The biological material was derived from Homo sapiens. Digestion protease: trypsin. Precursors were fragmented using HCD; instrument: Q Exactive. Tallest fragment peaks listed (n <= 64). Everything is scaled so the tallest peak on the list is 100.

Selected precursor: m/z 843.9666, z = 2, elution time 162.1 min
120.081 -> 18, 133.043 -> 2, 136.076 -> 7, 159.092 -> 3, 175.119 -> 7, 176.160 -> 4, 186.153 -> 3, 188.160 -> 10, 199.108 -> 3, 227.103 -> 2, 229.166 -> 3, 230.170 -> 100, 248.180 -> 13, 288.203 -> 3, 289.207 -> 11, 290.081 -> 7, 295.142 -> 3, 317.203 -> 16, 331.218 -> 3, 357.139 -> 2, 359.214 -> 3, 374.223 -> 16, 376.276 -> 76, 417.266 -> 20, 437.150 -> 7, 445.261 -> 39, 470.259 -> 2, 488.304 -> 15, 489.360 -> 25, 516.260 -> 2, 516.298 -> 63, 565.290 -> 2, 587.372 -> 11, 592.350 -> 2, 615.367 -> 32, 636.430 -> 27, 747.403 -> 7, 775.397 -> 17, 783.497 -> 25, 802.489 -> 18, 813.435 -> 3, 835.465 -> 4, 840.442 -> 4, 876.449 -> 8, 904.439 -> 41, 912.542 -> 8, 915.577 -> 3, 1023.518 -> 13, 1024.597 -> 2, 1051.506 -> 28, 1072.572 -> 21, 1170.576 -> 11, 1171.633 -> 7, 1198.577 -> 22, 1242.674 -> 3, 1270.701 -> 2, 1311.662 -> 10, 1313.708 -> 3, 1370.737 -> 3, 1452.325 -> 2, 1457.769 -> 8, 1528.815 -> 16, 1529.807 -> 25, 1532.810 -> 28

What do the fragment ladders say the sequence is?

Precursor m/z = 843.9666, charge = 2+, neutral mass = 1685.919 Da.

Take water plus a proton (19.018) as the start and read the y series from the C-terminus:
y1 376.276: +357.258 = K(+229.16)
y2 489.360: +113.084 = L/I
y3 636.430: +147.070 = F
y4 783.497: +147.067 = F
y5 912.542: +129.045 = E
y6 1072.572: +160.030 = C(+57.02)
y7 1171.633: +99.061 = V
y8 1242.674: +71.041 = A
y9 1313.708: +71.034 = A
y10 1370.737: +57.029 = G
MH+ - last y ion: 316.19 = S with the terminal +229.16

The b series goes from the N-terminus, and its starting value is a proton (1.007):
b1 317.203: +316.196 = S with the terminal +229.16
b2 374.223: +57.020 = G
b3 445.261: +71.038 = A
b4 516.298: +71.037 = A
b5 615.367: +99.069 = V
b6 775.397: +160.030 = C(+57.02)
b7 904.439: +129.042 = E
b8 1051.506: +147.067 = F
b9 1198.577: +147.071 = F
b10 1311.662: +113.085 = L/I
Last b ion to whole peptide (MH+, less water): 357.25 = K(+229.16)

The matching sequence is (tmt)-SGAAVC(cam)EFFLK(tmt), which has a calculated mass of 1685.922 Da. The ladders do not distinguish L from I.

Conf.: 0.99
Explained peaks:
- 376.276: y1
- 489.360: y2
- 636.430: y3
- 783.497: y4
- 912.542: y5
- 1072.572: y6
- 1171.633: y7
- 1242.674: y8
- 1313.708: y9
- 1370.737: y10
- 317.203: b1
- 374.223: b2
- 445.261: b3
- 516.298: b4
- 615.367: b5
- 775.397: b6
- 904.439: b7
- 1051.506: b8
- 1198.577: b9
- 1311.662: b10
- 289.207: a1
- 417.266: a3
- 488.304: a4
- 587.372: a5
- 747.403: a6
- 876.449: a7
- 1023.518: a8
- 1170.576: a9
- 290.081: internal C(cam)E
- 295.142: internal FF
- 437.150: internal C(cam)EF
- 120.081: Imm-F
- 133.043: Imm-C(cam)
- 230.170: tag ion